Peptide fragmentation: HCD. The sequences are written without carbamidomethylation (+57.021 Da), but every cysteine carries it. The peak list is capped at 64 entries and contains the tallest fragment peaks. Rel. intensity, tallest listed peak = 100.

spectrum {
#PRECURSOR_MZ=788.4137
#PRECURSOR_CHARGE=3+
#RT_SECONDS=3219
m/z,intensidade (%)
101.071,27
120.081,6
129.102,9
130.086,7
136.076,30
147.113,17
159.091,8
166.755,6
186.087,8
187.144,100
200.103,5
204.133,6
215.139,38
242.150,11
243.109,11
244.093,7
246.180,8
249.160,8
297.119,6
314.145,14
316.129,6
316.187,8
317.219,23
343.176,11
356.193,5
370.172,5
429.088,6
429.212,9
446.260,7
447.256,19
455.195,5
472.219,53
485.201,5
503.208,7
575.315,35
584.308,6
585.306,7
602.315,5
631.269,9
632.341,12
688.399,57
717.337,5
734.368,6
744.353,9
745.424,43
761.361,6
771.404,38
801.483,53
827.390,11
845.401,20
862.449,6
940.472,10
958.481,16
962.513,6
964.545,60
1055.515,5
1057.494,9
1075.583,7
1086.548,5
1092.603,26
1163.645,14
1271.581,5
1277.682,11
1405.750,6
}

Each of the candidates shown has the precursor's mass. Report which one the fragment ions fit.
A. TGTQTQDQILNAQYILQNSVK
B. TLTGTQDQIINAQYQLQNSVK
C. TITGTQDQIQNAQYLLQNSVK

Chosen: C (TITGTQDQIQNAQYLLQNSVK). Ion matches (b and y): 11 for A, 12 for B and 18 for C.

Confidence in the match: confident, 99%
Fragment ions: immonium Q = 101.07, y1-H2O = 129.10, y1-NH3 = 130.09, immonium Y = 136.08, y1 = 147.11, internal-NA = 186.09, a2 = 187.14, internal-AQ = 200.10, b2 = 215.14, internal-QI = 242.15, internal-QN = 243.11, internal-QD = 244.09, y2 = 246.18, internal-QNA = 314.15, b3 = 316.19, internal-IQN = 356.19, internal-QNSV = 429.21, y4 = 447.26, y5 = 575.32, b6-H2O = 584.31, b6 = 602.32, y6 = 688.40, b7 = 717.34, y7 = 801.48, b8-H2O = 827.39, b8 = 845.40, b9-H2O = 940.47, b9 = 958.48, y8 = 964.55, y9-NH3 = 1075.58, b10 = 1086.55, y9 = 1092.60, y10 = 1163.65, y11 = 1277.68, y12 = 1405.75